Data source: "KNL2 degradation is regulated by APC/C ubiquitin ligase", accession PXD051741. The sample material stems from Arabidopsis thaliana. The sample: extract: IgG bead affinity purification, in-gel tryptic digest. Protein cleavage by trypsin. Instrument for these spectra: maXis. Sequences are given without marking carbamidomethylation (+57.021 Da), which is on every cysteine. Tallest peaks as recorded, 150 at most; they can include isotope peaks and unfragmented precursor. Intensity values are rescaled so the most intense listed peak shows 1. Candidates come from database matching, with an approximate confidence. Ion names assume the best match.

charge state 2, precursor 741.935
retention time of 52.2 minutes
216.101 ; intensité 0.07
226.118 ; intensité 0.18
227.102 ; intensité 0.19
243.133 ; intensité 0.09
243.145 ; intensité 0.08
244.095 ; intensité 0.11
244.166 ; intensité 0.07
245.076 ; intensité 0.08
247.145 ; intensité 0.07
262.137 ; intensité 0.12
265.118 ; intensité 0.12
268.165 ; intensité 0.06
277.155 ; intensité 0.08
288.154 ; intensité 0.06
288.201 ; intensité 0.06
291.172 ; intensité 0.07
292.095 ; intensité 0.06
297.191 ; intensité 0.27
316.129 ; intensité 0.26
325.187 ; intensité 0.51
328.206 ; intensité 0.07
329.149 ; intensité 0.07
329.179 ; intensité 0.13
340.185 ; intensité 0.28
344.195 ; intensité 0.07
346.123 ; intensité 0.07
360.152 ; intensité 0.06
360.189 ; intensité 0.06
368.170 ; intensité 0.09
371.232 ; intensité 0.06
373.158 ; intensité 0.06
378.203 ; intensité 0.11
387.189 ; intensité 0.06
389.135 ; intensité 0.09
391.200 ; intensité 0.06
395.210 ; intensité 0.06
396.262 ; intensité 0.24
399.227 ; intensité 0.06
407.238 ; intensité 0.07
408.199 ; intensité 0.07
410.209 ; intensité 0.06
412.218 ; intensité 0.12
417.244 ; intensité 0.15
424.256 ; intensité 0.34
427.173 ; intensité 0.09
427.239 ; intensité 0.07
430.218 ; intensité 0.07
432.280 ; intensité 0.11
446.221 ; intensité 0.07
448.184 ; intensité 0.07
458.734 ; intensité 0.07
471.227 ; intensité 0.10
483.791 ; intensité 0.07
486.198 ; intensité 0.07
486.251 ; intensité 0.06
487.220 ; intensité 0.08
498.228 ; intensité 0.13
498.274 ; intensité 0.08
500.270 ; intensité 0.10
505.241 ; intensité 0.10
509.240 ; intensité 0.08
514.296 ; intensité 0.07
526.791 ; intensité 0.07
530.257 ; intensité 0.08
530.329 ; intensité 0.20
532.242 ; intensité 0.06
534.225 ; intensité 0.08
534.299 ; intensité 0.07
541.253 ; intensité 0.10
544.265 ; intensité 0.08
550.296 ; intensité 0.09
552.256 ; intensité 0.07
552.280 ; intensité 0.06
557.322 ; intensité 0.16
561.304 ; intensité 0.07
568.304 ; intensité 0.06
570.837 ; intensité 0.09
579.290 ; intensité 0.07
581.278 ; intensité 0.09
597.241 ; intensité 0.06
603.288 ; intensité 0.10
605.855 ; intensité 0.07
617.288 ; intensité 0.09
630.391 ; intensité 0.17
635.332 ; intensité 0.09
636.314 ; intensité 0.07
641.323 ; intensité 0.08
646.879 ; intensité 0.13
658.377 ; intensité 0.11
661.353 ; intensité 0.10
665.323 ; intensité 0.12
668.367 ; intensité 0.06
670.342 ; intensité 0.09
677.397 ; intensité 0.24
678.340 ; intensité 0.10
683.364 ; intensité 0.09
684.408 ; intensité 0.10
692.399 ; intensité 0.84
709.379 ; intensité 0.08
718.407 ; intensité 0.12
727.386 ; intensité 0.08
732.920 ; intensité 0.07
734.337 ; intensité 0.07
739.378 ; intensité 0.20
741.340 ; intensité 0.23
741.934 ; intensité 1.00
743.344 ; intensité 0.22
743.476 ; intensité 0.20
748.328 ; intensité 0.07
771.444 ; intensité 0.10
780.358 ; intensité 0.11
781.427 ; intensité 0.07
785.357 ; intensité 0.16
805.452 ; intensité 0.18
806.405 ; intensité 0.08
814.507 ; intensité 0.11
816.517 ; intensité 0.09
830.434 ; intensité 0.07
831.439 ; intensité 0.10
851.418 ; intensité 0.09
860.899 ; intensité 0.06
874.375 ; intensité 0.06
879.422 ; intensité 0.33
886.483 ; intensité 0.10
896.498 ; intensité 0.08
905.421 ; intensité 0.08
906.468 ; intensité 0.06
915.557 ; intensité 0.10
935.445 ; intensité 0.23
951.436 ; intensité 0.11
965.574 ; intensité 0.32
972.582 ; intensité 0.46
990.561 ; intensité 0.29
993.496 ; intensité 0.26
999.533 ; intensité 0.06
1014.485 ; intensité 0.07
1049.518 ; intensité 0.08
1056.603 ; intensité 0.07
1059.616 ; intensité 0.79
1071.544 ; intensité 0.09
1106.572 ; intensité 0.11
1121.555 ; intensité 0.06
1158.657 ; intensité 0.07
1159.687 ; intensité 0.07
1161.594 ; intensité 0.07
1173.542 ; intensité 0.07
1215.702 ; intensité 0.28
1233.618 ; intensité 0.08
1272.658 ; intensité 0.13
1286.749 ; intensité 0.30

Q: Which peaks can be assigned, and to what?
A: 226.118 [internal-PAG], 268.165 [b3+], 288.201 [y2+], 297.191 [a4+], 325.187 [b4+], 396.262 [a5+], 412.218 [internal-PAGVS], 424.256 [b5+], 550.296 [b7-H2O+], 568.304 [b7+], 570.837 [y12-H2O++], 630.391 [y6+], 692.399 [y15++], 732.920 [p-H2O++], 741.934 [p++], 814.507 [y8+], 915.557 [y9+], 972.582 [y10+], 1059.616 [y11+], 1215.702 [y13+], 1286.749 [y14+]

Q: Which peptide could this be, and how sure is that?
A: VPAGVSGTALAASLLR [very high]
Probably co-isolated: VLDTGLDITPVVDK [z=2] - 262.137 [y2+], 486.251 [b5+], 658.377 [y6+], 886.483 [y8+], 1272.658 [y12+]